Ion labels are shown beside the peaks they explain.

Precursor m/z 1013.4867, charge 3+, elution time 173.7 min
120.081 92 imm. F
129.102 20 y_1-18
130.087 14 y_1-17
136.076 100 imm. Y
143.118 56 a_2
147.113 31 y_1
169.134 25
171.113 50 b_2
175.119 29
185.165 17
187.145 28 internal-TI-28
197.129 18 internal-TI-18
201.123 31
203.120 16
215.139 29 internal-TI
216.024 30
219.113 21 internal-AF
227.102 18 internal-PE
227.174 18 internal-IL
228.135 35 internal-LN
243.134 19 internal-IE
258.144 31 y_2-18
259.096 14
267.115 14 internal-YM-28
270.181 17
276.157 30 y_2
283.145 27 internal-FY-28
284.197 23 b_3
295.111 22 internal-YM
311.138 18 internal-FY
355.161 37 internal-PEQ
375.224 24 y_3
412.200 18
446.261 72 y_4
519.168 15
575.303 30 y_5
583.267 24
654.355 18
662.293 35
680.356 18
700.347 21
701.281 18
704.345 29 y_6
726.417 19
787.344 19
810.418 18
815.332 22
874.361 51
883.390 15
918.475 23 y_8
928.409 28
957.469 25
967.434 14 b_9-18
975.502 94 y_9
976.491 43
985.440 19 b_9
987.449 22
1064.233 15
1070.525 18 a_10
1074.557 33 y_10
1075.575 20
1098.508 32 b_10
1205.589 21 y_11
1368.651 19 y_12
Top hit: GILNGDYDHLPEQAFYMVGTIEEAVEK
P(correct): 99%
Lower-ranked matches: none close
Mods: none
Calculated mass: 3037.4379 Da
Precursor mass error: +0.1 ppm
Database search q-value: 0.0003
Protein: ATP synthase subunit beta (atpD, B4F0E7)
Protein's organism: Proteus mirabilis
Observed mass: 3037.438 Da
Order taken from the database: G1-I2, N4-H9, P11-F15, T20-I21

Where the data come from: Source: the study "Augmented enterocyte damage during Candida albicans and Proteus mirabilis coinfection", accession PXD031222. The study's record names Candida albicans and Proteus mirabilis HI4320. Recorded for this sample: strain: HI4320; medium: KBM cell culture medium; treatment: none (unconditioned medium); time: 5 h. The proteins had been digested by trypsin. Data were collected on Q Exactive HF.